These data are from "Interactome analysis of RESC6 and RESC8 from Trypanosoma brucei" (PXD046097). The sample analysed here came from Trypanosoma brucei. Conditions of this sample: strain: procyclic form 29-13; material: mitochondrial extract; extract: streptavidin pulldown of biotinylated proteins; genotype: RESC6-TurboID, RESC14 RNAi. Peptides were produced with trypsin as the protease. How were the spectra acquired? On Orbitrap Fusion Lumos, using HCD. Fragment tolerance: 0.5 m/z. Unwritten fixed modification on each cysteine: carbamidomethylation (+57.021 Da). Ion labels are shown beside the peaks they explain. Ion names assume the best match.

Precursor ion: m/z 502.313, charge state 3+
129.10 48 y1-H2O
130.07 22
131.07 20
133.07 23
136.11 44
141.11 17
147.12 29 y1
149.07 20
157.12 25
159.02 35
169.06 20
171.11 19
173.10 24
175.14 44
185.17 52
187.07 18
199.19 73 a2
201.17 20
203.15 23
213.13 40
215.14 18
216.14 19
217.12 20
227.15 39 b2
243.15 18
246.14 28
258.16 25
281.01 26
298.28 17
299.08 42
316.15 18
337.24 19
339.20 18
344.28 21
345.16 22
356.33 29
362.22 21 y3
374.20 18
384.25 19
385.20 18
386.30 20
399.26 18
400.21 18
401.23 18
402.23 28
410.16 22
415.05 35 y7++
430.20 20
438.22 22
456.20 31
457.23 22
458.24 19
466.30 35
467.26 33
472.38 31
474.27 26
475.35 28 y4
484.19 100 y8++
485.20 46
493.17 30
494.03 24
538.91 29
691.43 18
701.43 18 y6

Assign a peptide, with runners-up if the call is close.
* LLLAQHQLLLSQK	0.99

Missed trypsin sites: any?
None present.